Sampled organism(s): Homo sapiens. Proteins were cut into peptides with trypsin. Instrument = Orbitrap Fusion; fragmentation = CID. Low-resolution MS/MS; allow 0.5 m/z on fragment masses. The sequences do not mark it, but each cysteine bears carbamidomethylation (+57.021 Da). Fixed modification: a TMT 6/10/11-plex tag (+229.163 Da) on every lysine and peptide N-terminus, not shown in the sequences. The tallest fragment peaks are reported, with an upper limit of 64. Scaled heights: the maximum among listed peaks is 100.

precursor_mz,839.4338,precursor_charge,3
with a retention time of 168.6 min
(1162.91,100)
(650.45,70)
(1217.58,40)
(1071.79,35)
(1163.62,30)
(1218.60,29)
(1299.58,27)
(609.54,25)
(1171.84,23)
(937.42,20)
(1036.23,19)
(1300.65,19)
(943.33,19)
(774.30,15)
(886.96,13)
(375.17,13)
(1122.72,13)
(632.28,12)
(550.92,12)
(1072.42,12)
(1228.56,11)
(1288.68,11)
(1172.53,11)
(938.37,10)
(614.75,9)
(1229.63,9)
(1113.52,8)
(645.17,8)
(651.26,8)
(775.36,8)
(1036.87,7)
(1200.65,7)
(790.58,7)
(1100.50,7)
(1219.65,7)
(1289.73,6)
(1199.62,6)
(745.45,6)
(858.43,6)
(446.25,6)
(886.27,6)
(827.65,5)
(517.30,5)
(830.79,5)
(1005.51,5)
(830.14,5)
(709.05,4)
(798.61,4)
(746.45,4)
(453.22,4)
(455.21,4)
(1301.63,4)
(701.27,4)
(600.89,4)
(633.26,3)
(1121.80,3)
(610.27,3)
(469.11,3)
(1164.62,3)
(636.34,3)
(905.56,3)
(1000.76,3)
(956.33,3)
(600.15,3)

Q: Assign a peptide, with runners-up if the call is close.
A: GTTEGVYYQAPDFLLDAATVR, probability 0.99

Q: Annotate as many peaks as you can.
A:
- b20-H2O^2, 1162.91
- b10^2, 650.45
- y11, 1217.58
- b18^2, 1071.79
- y11 13C, 1218.60
- b10, 1299.58
- y11^2, 609.54
- b20^2, 1171.84
- b7, 937.42
- b17^2, 1036.23
- b10 13C, 1300.65
- b15^2, 943.33
- b6, 774.30
- y3, 375.17
- y6, 632.28
- b8^2, 550.92
- b9, 1228.56
- y12, 1288.68
- b7 13C, 938.37
- b9^2, 614.75
- b9 13C, 1229.63
- b19-H2O^2 or b19-NH3^2, 1113.52
- b6 13C, 775.36
- y14^2, 790.58
- b8, 1100.50
- y12 13C, 1289.73
- y11-H2O, 1199.62
- y7, 745.45
- y8, 858.43
- y4, 446.25
- y5, 517.30
- y9, 1005.51
- y13^2, 709.05
- y6 13C, 633.26

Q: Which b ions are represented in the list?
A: b6, b7, b8, b9, b10, b15, b17, b18 and b20.

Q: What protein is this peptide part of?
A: Laminin subunit alpha-1 (LAMA1, P25391), residues 1189 to 1209.